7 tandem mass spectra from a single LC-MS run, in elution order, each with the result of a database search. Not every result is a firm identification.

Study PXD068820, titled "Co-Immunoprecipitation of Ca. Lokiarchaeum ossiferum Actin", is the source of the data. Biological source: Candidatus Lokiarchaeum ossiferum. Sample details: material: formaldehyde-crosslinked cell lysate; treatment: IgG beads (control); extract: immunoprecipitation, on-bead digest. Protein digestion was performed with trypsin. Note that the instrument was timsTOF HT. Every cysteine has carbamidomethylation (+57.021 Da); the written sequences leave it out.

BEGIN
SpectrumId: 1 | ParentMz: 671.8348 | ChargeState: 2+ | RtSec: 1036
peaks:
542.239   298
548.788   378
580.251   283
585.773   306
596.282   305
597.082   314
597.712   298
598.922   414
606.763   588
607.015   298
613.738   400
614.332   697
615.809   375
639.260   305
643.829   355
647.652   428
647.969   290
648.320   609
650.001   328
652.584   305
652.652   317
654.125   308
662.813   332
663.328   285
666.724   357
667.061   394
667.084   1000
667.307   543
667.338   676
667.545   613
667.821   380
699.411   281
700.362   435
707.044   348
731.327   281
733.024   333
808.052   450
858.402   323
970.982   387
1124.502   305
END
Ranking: no confident match

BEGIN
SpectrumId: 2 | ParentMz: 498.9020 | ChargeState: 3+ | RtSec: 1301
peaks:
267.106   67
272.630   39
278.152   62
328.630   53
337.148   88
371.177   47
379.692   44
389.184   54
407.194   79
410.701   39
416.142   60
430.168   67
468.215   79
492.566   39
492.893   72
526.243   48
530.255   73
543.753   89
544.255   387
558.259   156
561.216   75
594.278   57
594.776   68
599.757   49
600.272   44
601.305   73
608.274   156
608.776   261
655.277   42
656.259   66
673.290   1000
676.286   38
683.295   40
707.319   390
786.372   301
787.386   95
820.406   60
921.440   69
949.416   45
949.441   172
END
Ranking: unidentified

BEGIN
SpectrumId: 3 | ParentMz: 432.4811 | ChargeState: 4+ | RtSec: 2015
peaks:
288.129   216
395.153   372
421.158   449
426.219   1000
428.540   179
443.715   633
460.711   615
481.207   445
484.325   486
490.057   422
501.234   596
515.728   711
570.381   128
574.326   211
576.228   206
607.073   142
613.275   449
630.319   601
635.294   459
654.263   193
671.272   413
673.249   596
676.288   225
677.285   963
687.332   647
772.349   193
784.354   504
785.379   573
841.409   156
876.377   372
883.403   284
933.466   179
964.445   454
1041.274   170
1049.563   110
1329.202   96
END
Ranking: no reliable match

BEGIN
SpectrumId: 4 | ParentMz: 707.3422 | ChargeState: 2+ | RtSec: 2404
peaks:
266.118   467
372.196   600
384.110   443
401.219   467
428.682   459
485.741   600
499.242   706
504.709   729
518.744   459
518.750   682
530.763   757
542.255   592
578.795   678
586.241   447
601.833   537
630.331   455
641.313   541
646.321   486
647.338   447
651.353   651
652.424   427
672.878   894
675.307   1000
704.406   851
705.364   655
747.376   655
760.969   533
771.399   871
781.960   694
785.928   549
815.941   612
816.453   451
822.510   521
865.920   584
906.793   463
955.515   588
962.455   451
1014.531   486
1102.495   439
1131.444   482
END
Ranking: unidentified

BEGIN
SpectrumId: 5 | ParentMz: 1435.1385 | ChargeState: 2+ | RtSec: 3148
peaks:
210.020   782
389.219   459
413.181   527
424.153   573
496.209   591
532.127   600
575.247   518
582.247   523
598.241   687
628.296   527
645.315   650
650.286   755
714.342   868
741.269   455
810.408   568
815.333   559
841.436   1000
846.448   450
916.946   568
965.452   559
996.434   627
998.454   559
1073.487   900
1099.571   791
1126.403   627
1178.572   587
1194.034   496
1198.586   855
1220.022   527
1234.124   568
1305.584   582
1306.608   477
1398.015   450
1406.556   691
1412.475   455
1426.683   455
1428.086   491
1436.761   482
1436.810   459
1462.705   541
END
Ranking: no confident match

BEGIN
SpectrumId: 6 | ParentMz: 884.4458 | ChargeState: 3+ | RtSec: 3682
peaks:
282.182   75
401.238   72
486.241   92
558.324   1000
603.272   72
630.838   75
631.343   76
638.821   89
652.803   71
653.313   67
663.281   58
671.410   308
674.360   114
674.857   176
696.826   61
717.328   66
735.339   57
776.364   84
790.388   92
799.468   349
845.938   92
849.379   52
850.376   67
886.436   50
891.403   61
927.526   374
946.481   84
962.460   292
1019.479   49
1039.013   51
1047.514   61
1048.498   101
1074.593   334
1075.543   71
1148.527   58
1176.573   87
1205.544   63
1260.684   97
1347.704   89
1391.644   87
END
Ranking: none found

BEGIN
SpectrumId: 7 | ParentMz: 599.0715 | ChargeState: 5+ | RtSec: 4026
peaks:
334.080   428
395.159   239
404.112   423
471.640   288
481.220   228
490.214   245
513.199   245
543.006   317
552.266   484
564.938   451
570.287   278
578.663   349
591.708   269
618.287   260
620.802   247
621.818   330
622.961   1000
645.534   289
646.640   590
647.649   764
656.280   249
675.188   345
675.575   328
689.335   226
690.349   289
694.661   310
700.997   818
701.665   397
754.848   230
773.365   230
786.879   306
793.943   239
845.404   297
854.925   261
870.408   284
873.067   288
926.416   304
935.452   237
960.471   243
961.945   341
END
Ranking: no reliable match